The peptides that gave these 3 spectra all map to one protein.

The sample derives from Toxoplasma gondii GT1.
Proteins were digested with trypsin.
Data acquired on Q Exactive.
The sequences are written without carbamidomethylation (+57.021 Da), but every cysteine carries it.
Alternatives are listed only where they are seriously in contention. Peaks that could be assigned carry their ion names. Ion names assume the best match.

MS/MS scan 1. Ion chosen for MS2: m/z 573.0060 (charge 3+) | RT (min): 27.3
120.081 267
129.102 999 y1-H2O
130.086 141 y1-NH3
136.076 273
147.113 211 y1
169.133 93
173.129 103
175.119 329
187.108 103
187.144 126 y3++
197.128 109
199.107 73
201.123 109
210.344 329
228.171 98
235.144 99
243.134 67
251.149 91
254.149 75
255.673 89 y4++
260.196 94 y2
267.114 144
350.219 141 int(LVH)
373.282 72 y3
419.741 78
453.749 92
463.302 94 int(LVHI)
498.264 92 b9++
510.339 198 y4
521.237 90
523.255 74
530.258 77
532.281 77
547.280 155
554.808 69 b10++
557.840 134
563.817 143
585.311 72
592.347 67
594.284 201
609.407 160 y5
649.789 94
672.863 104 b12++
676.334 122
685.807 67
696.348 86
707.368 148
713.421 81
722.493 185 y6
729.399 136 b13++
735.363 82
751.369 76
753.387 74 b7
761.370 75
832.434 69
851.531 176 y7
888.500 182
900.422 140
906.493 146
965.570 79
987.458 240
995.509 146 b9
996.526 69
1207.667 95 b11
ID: LKEHASSLELVHIIK (very strong)

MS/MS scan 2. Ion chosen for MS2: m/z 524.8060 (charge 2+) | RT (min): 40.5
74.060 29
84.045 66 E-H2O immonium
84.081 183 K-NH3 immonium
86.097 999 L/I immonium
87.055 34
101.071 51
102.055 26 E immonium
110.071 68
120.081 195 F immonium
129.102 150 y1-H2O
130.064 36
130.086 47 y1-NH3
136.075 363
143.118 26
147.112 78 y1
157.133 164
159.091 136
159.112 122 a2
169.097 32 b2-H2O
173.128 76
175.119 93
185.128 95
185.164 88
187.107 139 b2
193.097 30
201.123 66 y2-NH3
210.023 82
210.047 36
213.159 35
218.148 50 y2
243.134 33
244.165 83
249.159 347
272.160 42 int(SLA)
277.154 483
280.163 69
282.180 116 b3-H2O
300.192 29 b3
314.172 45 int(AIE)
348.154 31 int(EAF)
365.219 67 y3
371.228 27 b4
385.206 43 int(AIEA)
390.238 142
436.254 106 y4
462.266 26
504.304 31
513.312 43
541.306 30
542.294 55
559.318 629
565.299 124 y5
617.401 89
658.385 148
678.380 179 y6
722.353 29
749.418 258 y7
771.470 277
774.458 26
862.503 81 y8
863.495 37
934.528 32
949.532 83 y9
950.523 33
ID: VSLAIEAFAK (very strong)

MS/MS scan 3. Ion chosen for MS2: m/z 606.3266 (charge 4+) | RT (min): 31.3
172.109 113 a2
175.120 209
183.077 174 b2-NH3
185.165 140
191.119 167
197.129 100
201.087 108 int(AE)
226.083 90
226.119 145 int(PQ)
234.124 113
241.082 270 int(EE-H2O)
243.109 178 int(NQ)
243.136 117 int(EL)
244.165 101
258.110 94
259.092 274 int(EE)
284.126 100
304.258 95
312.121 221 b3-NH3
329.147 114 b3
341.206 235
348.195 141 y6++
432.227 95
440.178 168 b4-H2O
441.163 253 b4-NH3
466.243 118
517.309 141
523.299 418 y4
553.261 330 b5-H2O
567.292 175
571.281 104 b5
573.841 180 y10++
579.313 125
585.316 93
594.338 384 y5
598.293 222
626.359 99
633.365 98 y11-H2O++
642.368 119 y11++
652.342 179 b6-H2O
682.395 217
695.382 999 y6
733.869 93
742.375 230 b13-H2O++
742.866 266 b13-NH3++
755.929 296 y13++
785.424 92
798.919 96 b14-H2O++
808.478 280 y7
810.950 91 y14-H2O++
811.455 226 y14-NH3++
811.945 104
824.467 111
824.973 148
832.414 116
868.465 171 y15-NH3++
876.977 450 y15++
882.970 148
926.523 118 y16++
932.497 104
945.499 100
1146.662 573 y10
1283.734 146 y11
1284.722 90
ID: QAEELVNQNIHPQIITAGYRK (very strong)

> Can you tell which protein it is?
CCT-beta (TGGT1_243710, S7UFS3).

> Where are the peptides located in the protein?
QAEELVNQNIHPQIITAGYRK (116-136), LKEHASSLELVHIIK (192-206), VSLAIEAFAK (469-478).

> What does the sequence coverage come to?
The peptides include 46 of the 568 residues of the protein (8%).